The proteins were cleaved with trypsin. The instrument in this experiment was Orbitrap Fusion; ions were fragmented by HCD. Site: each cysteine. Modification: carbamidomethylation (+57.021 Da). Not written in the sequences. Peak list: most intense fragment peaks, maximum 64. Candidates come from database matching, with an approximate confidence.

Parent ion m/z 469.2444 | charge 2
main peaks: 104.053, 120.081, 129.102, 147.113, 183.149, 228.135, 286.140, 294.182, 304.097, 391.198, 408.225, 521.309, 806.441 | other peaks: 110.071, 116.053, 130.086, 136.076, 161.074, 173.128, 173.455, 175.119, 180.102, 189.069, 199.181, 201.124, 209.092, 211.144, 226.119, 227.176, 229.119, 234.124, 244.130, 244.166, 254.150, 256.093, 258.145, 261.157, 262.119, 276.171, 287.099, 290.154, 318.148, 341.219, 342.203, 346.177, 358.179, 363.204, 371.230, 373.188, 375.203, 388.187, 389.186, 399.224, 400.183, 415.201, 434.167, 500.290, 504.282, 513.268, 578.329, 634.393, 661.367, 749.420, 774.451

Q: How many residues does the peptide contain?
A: 8 residues in total.

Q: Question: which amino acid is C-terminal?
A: Lysine, written K.

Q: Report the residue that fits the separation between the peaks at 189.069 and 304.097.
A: The match is aspartate (D): gap 115.028, residue mass 115.027.

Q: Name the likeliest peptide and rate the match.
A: MGDIINFK
Conf.: almost certain, 99%

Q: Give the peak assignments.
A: {"147.113": "y1 +K", "294.182": "y2 +F", "408.225": "y3 +N", "521.309": "y4 +I", "261.157": "y4(2+)", "634.393": "y5 +I", "749.420": "y6 +D", "806.441": "y7 +G", "189.069": "b2 +MG", "304.097": "b3 +D", "129.102": "y1-18", "130.086": "y1-17", "276.171": "y2-18", "391.198": "y3-17", "504.282": "y4-17", "161.074": "a2", "199.181": "int. II-28", "201.124": "int. DI-28", "227.176": "int. II", "228.135": "int. IN", "229.119": "int. DI", "234.124": "int. NF-28", "262.119": "int. NF", "286.140": "int. GDI", "341.219": "int. IIN", "342.203": "int. DII", "375.203": "int. INF", "399.224": "int. GDII", "104.053": "M immonium", "120.081": "F immonium"}